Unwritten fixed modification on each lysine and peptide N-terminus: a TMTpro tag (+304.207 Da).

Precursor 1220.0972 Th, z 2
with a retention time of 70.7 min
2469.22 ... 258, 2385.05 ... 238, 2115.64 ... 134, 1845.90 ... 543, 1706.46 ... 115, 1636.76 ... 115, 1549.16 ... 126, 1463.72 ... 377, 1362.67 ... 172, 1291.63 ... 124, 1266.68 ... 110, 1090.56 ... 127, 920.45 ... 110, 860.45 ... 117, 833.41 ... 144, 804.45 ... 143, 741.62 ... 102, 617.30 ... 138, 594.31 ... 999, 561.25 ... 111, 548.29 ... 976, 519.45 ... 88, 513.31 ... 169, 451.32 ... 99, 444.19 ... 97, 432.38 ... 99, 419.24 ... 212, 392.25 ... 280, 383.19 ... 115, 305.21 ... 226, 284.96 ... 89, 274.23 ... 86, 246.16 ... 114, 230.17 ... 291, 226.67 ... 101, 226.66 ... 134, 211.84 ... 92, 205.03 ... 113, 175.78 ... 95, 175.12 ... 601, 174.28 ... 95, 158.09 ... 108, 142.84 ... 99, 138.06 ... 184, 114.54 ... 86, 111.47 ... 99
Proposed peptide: SSDPLGDTASNLGSAVDELMR, probability 0.99
Calculated mass: 2438.1920 Da
Precursor error: -5.0 ppm
Explained intensity: 58%
Backbone bonds with an ion: 12 of 20
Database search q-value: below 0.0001
From protein: E3 ubiquitin-protein ligase HUWE1 (HUWE1, Q7Z6Z7)
Residues: 648-668
Protein's organism: Homo sapiens
Order not fixed by the main ion series: S2-D3, P4-L5, G6-D7, S10-N11, L12-G13, A15-D17, L19-M20
Explained peaks:
2469.22 ... 258 ?, 2385.05 ... 238 ?, 2115.64 ... 134 ?, 1845.90 ... 543 y18, 1706.46 ... 115 ?, 1636.76 ... 115 ?, 1549.16 ... 126 ?, 1463.72 ... 377 y14, 1362.67 ... 172 y13, 1291.63 ... 124 y12, 1266.68 ... 110 ?, 1090.56 ... 127 y10, 920.45 ... 110 y8, 860.45 ... 117 ?, 833.41 ... 144 y7, 804.45 ... 143 b5, 741.62 ... 102 ?, 617.30 ... 138 ?, 594.31 ... 999 b3, 561.25 ... 111 ?, 548.29 ... 976 y4, 519.45 ... 88 ?, 513.31 ... 169 ?, 451.32 ... 99 ?, 444.19 ... 97 ?, 432.38 ... 99 ?, 419.24 ... 212 y3, 392.25 ... 280 b1, 383.19 ... 115 internal DPLG, 305.21 ... 226 cleaved tag, 284.96 ... 89 ?, 274.23 ... 86 ?, 246.16 ... 114 ?, 230.17 ... 291 ?, 226.67 ... 101 ?, 226.66 ... 134 ?, 211.84 ... 92 ?, 205.03 ... 113 ?, 175.78 ... 95 ?, 175.12 ... 601 y1, 174.28 ... 95 ?, 158.09 ... 108 y1-NH3, 142.84 ... 99 ?, 138.06 ... 184 ?, 114.54 ... 86 ?, 111.47 ... 99 ?

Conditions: The sample was obtained from Homo sapiens. Digestion enzyme: trypsin. Fragmentation by HCD; spectra measured on Orbitrap Exploris 480.